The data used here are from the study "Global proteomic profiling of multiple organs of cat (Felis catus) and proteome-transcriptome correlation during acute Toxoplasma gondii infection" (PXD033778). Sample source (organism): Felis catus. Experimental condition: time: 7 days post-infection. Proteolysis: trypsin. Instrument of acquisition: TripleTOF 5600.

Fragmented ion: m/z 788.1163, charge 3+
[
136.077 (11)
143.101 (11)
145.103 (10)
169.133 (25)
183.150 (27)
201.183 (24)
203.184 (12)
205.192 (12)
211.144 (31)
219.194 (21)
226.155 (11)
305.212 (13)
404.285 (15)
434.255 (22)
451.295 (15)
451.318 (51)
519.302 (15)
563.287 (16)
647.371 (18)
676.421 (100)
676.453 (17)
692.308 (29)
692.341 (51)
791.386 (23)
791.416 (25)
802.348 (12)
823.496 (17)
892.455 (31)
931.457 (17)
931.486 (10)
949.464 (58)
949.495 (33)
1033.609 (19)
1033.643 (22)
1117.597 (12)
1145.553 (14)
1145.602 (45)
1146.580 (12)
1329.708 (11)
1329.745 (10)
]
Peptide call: [+304.2054]-EEEVTGPVIAPLFPQK[+304.2054], probability 0.99
Elemental formula: C95[13C]14H176N24[15N]2O31 | Share of listed intensity explained: 59% | Cleavages seen: 11 of 15 | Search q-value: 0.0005 | Source protein: U5 small nuclear ribonucleoprotein 200 kDa helicase (SNRNP200, A0ABI7YFE0) | Measured neutral mass: 2361.327 Da | Residues the ladder does not order: P7-V8, I9-A10, P11-L12, P14-Q15
Annotation: 183.150: internal PL-CO; 211.144: internal PL; 305.212: whole tag; 434.255: b1; 451.318: y1; 563.287: b2; 676.421: y3; 692.341: b3; 791.416: b4; 823.496: y4; 892.455: b5; 931.457: b6-H2O; 949.464: b6; 1033.643: y6; 1117.597: a8; 1145.602: b8; 1329.708: b10